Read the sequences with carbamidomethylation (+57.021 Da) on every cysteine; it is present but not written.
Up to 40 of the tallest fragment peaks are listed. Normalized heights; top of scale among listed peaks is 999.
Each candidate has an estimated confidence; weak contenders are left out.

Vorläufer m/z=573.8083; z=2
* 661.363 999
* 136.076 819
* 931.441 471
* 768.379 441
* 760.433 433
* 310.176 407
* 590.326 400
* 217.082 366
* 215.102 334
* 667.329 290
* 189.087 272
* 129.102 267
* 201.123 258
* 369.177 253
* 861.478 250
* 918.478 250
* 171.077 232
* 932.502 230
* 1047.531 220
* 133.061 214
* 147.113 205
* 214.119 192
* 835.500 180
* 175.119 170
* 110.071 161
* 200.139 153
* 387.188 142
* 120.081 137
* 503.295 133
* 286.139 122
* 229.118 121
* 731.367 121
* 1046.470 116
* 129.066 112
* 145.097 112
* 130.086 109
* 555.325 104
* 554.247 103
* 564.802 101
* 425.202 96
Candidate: VDATVASGLASR
Assignment confidence: firm
PTMs: none
Chemical formula: C47H83N15O18
Monoisotopic mass: 1145.6041 Da
Share of listed intensity explained: 35%
Neutral mass: 1145.602 Da
Residues the ladder does not order: G8-S11
What each peak is:
  175.12 y1 +R
  503.30 y5
  590.33 y6 +S
  661.36 y7 +A
  760.43 y8 +V
  861.48 y9 +T
  1047.53 y11 +DA
  215.10 b2 +VD
  286.14 b3 +A
  387.19 b4 +T
  369.18 b4-H2O
  564.80 parent-H2O^2+
Further peaks fit a co-eluting peptide: TDYTLEDYK, 2+, precursor 574.26. Ions: y1 147.11, b2 217.08, y2 310.18, y3 425.20, y4 554.25, y5 667.33, y6 768.38, y7 931.44, y8 1046.47

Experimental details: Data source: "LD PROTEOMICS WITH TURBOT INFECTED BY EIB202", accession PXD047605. Biological source: Scophthalmus maximus. The proteins underwent trypsin digestion. Instrument: Q Exactive HF, HCD.